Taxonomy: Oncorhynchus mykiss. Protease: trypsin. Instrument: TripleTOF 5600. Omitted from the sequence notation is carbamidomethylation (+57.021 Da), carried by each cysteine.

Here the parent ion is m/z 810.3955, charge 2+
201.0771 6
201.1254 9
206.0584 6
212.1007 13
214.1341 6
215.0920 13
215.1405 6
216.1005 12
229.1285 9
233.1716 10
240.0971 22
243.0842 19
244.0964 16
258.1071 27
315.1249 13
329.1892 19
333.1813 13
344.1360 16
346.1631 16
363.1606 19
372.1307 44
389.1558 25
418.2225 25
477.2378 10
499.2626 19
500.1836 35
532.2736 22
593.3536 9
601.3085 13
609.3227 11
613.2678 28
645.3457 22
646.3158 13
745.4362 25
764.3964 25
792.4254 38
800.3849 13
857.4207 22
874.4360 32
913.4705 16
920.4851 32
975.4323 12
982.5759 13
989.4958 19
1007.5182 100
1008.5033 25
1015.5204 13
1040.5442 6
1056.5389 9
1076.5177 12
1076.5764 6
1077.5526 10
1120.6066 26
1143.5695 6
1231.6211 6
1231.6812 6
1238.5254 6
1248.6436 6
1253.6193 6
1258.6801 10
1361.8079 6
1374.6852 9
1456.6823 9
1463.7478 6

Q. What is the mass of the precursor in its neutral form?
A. 1618.776 Da, where the mass equals 2 times (m/z − 1.00728).

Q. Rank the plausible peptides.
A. (-17.03)-QMEQISQFLNAAEK - 99%

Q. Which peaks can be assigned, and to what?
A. {"243.08": "b2", "418.22": "y4", "500.18": "b4", "532.27": "y5", "613.27": "b5", "645.35": "y6", "792.43": "y7", "920.49": "y8", "975.43": "b8", "989.50": "y9-H2O", "1007.52": "y9", "1120.61": "y10", "1231.62": "y11-NH3", "1248.64": "y11"}

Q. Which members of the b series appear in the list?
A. b2, b4, b5 and b8.

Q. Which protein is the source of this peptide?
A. Transgelin (A0A8C7WJY3), residues 127 to 140; the same sequence is also encoded elsewhere (other genes: 4).

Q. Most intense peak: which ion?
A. m/z 1007.5182: y9, the last 9 residues (SQFLNAAEK), charge 1+.

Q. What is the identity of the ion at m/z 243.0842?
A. Assignment for m/z 243.0842: b2, i.e. the first 2 residues (QM), charge 1+.